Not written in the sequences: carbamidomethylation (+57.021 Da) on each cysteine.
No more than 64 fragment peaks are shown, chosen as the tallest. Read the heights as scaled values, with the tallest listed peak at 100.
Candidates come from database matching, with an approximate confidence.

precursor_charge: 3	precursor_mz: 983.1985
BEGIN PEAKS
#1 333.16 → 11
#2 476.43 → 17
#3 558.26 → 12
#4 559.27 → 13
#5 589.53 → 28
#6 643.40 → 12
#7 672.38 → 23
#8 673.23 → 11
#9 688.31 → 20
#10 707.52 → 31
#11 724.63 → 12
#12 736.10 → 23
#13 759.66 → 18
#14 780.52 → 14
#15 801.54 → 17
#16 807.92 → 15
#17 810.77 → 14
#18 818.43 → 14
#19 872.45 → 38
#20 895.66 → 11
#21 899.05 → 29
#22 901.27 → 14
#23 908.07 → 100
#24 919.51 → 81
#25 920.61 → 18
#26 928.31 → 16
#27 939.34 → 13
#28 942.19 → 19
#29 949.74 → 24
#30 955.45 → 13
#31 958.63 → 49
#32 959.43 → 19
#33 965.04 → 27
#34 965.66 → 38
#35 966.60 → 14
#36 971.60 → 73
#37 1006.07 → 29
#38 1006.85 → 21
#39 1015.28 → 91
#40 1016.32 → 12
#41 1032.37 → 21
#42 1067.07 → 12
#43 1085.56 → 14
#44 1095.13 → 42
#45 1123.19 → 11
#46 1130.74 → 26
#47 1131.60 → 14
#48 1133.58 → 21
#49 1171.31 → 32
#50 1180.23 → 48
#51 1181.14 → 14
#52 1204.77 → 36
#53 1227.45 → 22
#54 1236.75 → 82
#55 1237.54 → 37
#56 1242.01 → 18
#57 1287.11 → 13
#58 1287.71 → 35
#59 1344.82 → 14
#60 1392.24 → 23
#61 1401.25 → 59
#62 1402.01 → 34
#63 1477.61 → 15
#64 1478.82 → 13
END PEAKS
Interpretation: RLPPFFAIPTTAGTGSEATICAVITDLK
Assignment confidence: very strong, 99%
Modifications: only the fixed ones
Formula: C133H215N33O40S
Monoisotopic mass: 2946.5525 Da
Precursor error: +7.2 ppm
Share of listed intensity explained: 57%
Backbone bonds with an ion: 15 of 27
Peaks accounted for: y4 (476.43), y5 (589.53), y6 (688.31), b14^2 (736.10), y7 (759.66), a7 (801.54), b16^2 (807.92), y16^2 (818.43), b17^2 (872.45), y18-H2O^2 (895.66), b18-H2O^2 (899.05), b18^2 (908.07), y8 (919.51), y8 iso1 (920.61), b19-H2O^2 (949.74), y19^2 (955.45), b19^2 (958.63), b20^2 (1015.28), b21^2 (1095.13), b22^2 (1130.74), y10 (1133.58), b23-H2O^2 (1171.31), b23^2 (1180.23), y11 (1204.77), b24^2 (1236.75), b25^2 (1287.11), b26^2 (1344.82), b27^2 (1401.25)

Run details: Species listed for the study: Acetobacterium wieringae and Anaerotignum neopropionicum DSM 3847. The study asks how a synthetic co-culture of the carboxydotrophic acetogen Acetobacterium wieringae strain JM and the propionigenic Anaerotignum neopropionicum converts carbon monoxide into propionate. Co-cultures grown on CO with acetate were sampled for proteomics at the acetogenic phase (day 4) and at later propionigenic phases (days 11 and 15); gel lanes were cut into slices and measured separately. Sample details: strain: Acetobacterium wieringae strain JM + Anaerotignum neopropionicum DSM 3847; material: cell pellet; treatment: carbon monoxide with 20 mM acetate; medium: basal medium with 1 mM formate, 0.1 g/L yeast extract, 20 mM acetate, CO/N2/CO2 (50:30:20) headspace; time: day 4; extract: SDS lysate, in-gel trypsin digest; fraction: gel slice 2. Digestion: trypsin. Instrument: LTQ Orbitrap; fragmentation: CID. Fragment m/z values are accurate only to about 0.5.